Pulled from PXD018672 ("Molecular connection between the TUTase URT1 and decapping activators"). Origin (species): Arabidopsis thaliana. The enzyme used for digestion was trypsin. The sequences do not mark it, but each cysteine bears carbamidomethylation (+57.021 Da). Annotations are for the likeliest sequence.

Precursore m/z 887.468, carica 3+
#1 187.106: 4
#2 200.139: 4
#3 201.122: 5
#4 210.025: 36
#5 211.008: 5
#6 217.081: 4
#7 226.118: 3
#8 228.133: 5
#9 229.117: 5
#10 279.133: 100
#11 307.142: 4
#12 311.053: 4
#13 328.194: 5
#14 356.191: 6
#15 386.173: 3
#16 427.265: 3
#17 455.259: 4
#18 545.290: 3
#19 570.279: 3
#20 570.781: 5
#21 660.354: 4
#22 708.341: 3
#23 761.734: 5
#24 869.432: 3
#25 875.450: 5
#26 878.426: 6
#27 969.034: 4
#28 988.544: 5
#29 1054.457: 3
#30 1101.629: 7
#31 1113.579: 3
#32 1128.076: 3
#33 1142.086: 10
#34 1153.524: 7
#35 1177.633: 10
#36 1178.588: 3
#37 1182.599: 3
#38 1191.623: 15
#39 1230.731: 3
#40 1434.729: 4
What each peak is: 201.122 [int(VT)]; 217.081 [int(SE)]; 228.133 [int(AGV)]; 279.133 [y2]; 328.194 [a5]; 356.191 [b5]; 427.265 [a6]; 455.259 [b6]; 875.450 [b9]; 969.034 [b19²⁺]; 988.544 [b10]; 1101.629 [b11]; 1113.579 [b22²⁺]; 1142.086 [b23²⁺]; 1191.623 [b24²⁺]
Interpretation: AGAGVVKYELLKPTSEHGVTGMGVPY
Confidence in the match: probable
Theoretical neutral mass: 2659.3680 Da
Bonds covered: 9 of 25
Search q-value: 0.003
Precursor neutral mass: 2659.382 Da
Peptide ends: one end was not made by the enzyme